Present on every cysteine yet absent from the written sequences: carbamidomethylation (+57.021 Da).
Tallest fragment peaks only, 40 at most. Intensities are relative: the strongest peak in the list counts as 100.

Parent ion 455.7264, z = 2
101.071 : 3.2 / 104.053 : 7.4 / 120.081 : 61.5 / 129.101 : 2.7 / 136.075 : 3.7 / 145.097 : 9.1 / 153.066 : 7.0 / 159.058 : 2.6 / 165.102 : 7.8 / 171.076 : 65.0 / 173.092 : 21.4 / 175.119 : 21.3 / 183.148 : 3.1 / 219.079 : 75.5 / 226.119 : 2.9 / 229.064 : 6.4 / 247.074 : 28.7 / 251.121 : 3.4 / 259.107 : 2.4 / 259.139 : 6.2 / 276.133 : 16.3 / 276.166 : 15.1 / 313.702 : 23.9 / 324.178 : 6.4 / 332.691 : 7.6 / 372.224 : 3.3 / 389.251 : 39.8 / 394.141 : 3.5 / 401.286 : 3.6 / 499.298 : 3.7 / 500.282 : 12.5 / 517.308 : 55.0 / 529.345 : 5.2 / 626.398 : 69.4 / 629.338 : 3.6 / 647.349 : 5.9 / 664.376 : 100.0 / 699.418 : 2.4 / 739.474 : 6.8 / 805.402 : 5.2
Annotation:
175.119 → y1+
276.166 → y2+
389.251 → y3+
517.308 → y4+
664.376 → y5+
332.691 → y5++
247.074 → b2+
394.141 → b3+
259.139 → y2-NH3+
372.224 → y3-NH3+
499.298 → y4-H2O+
500.282 → y4-NH3+
647.349 → y5-NH3+
324.178 → y5-NH3++
229.064 → b2-H2O+
219.079 → a2+
276.133 → internal-FQ
101.071 → imm(Q)
104.053 → imm(M)
120.081 → imm(F)
Leading candidate: DMFQLTR
Match confidence: 0.99
Modified residues: none
Elemental formula: C39H63N11O12S
Precursor mass error: +0.4 ppm
Matched intensity: 66%
Backbone bonds with an ion: 5 of 6
Protein: Dihydroorotate dehydrogenase (quinone), mitochondrial (AXG93_2278s1050, A0A176WFY0)
Position in protein: 393-399
Neutral mass: 909.438 Da
Stretches of unproven order: D1-M2

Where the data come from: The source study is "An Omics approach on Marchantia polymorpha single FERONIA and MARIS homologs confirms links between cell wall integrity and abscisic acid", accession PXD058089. The biological source of the sample is Marchantia polymorpha. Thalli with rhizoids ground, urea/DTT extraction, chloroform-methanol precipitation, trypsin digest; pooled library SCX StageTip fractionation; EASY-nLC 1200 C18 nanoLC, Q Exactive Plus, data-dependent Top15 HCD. The sample: run type: fraction series; material: thallus with rhizoids; pooled conditions: Tak-1, Tak-2, Mpfer-1, Mpmri-1; extract: strong cation exchange fractionation; fraction: SCX fraction 7. Proteolytic enzyme: trypsin. Acquisition details: instrument Q Exactive Plus, fragmentation HCD.